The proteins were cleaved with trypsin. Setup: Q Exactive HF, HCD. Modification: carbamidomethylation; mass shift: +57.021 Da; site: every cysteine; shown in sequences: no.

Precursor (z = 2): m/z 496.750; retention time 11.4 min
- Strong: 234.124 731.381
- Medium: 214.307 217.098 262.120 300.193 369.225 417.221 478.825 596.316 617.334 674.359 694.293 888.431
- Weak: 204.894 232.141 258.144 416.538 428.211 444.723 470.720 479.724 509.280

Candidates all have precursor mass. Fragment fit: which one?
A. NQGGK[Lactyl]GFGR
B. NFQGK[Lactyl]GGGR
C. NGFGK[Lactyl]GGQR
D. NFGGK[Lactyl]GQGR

Choose D, NFGGK[Lactyl]GQGR. b and y ions that find a matching peak: 1 for A, 3 for B, 3 for C and 6 for D.

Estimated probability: 0.90
Annotated peaks: 232.141 -> y2 | 234.124 -> a2 | 258.144 -> int GK[Lactyl] | 262.120 -> b2 | 417.221 -> y4 | 617.334 -> y5 | 674.359 -> y6 | 731.381 -> y7